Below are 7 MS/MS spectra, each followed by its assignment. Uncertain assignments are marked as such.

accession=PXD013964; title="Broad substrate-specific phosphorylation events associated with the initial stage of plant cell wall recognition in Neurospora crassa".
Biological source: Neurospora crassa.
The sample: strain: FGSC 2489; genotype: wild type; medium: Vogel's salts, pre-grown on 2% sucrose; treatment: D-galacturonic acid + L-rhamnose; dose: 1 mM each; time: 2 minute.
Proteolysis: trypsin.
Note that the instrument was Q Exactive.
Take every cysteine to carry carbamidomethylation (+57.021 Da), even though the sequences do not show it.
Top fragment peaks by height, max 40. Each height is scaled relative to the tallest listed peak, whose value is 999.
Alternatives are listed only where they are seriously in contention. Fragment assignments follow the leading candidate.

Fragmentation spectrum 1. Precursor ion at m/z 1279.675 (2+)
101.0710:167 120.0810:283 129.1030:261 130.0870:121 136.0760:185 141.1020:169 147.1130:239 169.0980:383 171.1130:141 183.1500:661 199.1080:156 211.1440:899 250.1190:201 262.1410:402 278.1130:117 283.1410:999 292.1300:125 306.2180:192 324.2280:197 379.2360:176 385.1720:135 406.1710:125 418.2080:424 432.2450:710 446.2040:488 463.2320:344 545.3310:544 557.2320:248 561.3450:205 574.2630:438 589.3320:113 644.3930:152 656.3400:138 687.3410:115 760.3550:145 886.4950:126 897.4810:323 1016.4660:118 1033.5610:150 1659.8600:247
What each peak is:
  147.11 y1
  262.14 y2
  432.25 y4
  545.33 y5
  644.39 y6
  886.50 y8
  1033.56 y9
  1659.86 y15
  211.14 b2
  324.23 b3
  897.48 b8
  129.10 y1-H2O
  130.09 y1-NH3
  306.22 b3-H2O
  589.33 b6-NH3
  183.15 a2
  141.10 internal PA-CO
  169.10 internal PA
  171.11 internal LG
  199.11 internal PT
  250.12 internal NY-CO
  278.11 internal NY
  283.14 internal PAN
  292.13 internal YQ
  379.24 internal PLPA
  385.17 internal PTAD
  406.17 internal NYQ
  446.20 internal PANY
  574.26 internal PANYQ
  656.34 internal PLPANY
  101.07 Imm-Q
  120.08 Imm-F
  136.08 Imm-Y
Top candidate: LPLPANYQPTADELFNQVLGLDK as its M+2 isotope
P(correct): 90%
Lower-ranked matches: nothing close
Chemical formula: C117H182N28O36

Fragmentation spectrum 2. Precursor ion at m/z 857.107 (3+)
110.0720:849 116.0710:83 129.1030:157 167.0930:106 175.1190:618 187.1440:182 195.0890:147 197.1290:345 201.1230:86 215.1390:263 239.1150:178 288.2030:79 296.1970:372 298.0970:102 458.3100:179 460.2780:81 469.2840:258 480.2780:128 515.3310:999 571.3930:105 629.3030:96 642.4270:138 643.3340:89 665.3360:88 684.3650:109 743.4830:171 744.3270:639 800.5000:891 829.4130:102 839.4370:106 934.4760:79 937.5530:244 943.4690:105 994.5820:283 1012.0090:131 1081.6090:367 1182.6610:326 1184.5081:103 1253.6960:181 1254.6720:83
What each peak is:
  175.12 y1
  288.20 y2
  458.31 y4
  571.39 y5
  642.43 y6
  743.48 y7
  800.50 y8
  937.55 y9
  469.28 y9²⁺
  994.58 y10
  1081.61 y11
  1182.66 y12
  1253.70 y13
  943.47 y19²⁺
  1012.01 y20²⁺
  215.14 b2
  460.28 y9-H2O²⁺
  934.48 y19-H2O²⁺
  197.13 b2-H2O
  296.20 b3-H2O
  665.34 b6-H2O
  1184.51 b11-H2O
  187.14 a2
  167.09 internal GH-CO
  195.09 internal GH
  201.12 internal TV
  239.12 internal TH
  298.10 internal HC
  110.07 Imm-H
Top candidate: ITVMTHCNTGSLATSGHGTALGIIR as its M+1 isotope
P(correct): 99%
Lower-ranked matches: nothing close
Chemical formula: C107H182N34O35S2

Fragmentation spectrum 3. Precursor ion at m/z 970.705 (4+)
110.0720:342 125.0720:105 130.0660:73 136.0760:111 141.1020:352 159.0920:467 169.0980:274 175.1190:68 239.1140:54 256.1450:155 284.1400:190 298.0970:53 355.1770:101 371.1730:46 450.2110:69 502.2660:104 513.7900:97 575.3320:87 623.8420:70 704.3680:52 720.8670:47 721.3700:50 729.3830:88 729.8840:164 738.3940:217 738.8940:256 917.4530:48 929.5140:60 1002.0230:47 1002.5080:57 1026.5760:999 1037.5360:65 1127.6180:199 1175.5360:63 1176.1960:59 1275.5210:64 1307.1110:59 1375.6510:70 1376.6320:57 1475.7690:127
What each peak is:
  175.12 y1
  575.33 y4
  704.37 y5
  929.51 y7
  1026.58 y8
  513.79 y8²⁺
  1127.62 y9
  1475.77 y12
  738.39 y12²⁺
  1002.02 y17²⁺
  1037.54 y18²⁺
  1307.11 y22²⁺
  1375.65 y23²⁺
  917.45 y23³⁺
  1175.54 y30³⁺
  169.10 b2
  355.18 b3
  623.84 y10-H2O²⁺
  729.38 y12-H2O²⁺
  729.88 y12-NH3²⁺
  141.10 a2
  239.11 internal HT
  256.15 internal PW-CO
  284.14 internal PW
  298.10 internal HC
  371.17 internal PWS
  450.21 internal PNHT
  110.07 Imm-H
  136.08 Imm-Y
  159.09 Imm-W
  738.89 y12²⁺ 13C
Top candidate: APWSMDDNLVHCSYEAGILEDPNHTPPKELWTR as its M+1 isotope
P(correct): 80%
Lower-ranked matches: APWSMDDN[Deamidated]LVHCSYEAGILEDPNHTPPKELWTR (prob. 5%)

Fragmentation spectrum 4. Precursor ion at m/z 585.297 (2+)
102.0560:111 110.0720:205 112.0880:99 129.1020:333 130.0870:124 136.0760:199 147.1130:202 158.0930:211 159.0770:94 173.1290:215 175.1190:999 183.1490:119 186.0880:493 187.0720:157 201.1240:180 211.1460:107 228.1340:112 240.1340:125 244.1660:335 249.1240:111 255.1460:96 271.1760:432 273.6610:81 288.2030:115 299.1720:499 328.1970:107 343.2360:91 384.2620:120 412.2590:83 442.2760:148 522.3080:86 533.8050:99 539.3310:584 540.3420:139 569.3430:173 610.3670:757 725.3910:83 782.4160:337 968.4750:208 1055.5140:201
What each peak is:
  175.12 y1
  442.28 y4
  539.33 y5
  610.37 y6
  725.39 y7
  782.42 y8
  968.48 y10
  1055.51 y11
  201.12 b2
  158.09 y1-NH3
  328.20 y3-NH3
  522.31 y5-NH3
  240.13 b3-H2O
  173.13 a2
  159.08 internal GE-CO
  183.15 internal PL-CO
  187.07 internal GE
  211.15 internal PL
  102.06 Imm-E
  112.09 Imm-R-NH3
Top candidate: ISGEGDAPPLGR as its M+1 isotope
P(correct): 98%
Lower-ranked matches: nothing close
Chemical formula: C49H81N15O18

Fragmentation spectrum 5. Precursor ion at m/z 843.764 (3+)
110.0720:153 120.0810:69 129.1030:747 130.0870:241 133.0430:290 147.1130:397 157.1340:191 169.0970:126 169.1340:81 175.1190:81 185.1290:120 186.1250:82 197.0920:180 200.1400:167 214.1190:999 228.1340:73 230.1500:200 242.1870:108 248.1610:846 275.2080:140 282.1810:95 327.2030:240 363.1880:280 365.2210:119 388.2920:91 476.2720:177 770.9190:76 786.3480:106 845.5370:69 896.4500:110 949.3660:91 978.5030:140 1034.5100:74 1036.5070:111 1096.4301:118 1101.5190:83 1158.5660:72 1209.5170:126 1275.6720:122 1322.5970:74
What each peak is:
  147.11 y1
  275.21 y2
  388.29 y3
  845.54 y8
  1275.67 y12
  770.92 y14²⁺
  978.50 y19²⁺
  214.12 b2
  327.20 b3
  129.10 y1-H2O
  130.09 y1-NH3
  197.09 b2-NH3
  186.13 a2
  110.07 Imm-H
Top candidate: VNLMDASGAEHKAEDDTATAILKK as its M+1 isotope
P(correct): 90%
Lower-ranked matches: nothing close
Chemical formula: C106H178N30O39S

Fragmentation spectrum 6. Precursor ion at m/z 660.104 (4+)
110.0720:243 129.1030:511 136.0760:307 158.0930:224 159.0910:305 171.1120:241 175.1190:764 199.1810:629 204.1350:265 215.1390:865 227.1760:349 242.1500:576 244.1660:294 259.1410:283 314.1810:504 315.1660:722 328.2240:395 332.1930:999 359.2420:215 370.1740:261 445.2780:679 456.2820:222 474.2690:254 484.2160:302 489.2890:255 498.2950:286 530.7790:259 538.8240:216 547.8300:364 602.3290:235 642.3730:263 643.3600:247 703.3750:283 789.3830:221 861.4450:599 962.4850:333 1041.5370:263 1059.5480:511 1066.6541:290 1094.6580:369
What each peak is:
  175.12 y1
  474.27 y4
  602.33 y5
  703.38 y6
  861.45 y8
  962.49 y9
  1059.55 y10
  498.30 b8²⁺
  1094.66 b9
  547.83 b9²⁺
  158.09 y1-NH3
  1041.54 y10-H2O
  489.29 b8-H2O²⁺
  538.82 b9-H2O²⁺
  1066.65 a9
  370.17 internal PSGQ
  484.22 internal PSGQN
  110.07 Imm-H
  136.08 Imm-Y
Top candidate: RKPHVLYTVPSGQNPTGTTQGLER as its M+1 isotope
P(correct): 85%
Lower-ranked matches: nothing close
Chemical formula: C114H186N36O36

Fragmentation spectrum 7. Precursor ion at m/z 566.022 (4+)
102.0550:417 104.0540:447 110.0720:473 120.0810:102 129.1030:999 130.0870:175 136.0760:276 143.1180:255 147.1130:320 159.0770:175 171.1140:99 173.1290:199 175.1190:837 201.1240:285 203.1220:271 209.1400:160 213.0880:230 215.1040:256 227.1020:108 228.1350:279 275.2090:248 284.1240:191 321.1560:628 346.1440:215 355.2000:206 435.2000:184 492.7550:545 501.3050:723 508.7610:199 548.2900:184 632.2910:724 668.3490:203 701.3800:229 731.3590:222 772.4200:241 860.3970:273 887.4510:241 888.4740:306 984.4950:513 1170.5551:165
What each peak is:
  147.11 y1
  275.21 y2
  501.31 y4
  701.38 y6
  772.42 y7
  887.45 y8
  984.50 y9
  492.76 y9²⁺
  1170.56 y11
  632.29 b6
  731.36 b7
  860.40 b8
  129.10 y1-H2O
  130.09 y1-NH3
  284.12 internal DAP
  346.14 internal MVD
  355.20 internal PEK
  102.06 Imm-E
  104.05 Imm-M
Top candidate: KATSEDVEMVDAPDAAEPEKK as its M+1 isotope
P(correct): 99%
Lower-ranked matches: nothing close
Chemical formula: C94H154N24O38S